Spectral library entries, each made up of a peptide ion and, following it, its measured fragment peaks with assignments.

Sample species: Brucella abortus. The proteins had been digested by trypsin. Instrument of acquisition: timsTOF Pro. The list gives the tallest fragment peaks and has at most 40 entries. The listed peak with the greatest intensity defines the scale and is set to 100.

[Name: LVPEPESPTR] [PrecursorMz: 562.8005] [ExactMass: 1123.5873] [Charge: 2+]
Ion m/z, Int., ion
199.106, 3, PT internal
213.158, 3, b2
227.103, 7, PE internal
227.137, 3, 
340.073, 3, 
363.220, 3, 
363.679, 4, 
373.218, 5, y3
378.060, 3, 
391.159, 3, 
447.720, 8, y8-H2O++
453.194, 3, PEPE internal
460.248, 10, y4
478.692, 3, 
480.762, 3, 
516.250, 5, 
519.256, 3, 
526.727, 3, 
540.304, 3, 
541.744, 3, 
542.751, 3, 
554.762, 3, 
570.333, 3, 
572.288, 4, 
578.259, 4, 
624.264, 3, 
649.646, 3, 
686.346, 100, y6
686.350, 13, 
709.301, 4, 
739.328, 3, 
750.368, 3, 
758.344, 3, 
766.318, 11, 
799.371, 3, 
815.389, 4, y7
815.429, 3, 
912.437, 35, 
912.445, 54, y8
938.395, 13, 
ID confidence: 99%

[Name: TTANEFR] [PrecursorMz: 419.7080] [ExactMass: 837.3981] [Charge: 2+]
Ion m/z, Int., ion
259.107, 4, 
290.063, 3, 
298.104, 3, 
299.103, 4, 
302.652, 4, 
305.153, 6, 
305.161, 4, y2-NH3
322.192, 12, y2
337.668, 4, 
346.139, 3, 
355.159, 4, 
363.712, 4, 
384.191, 5, 
408.134, 6, 
416.192, 11, 
435.206, 5, 
446.262, 3, 
451.227, 6, y3
454.215, 5, 
471.162, 4, 
480.065, 3, 
496.255, 4, 
504.238, 4, 
527.236, 4, 
530.234, 4, 
531.216, 15, 
548.253, 7, y4-NH3
549.248, 8, 
565.275, 48, y4
573.257, 6, 
576.250, 4, 
611.279, 10, 
636.279, 4, 
636.310, 100, y5
639.295, 4, 
719.349, 4, y6-H2O
726.308, 3, 
737.356, 18, y6
742.442, 3, 
747.343, 6, 
ID confidence: 99%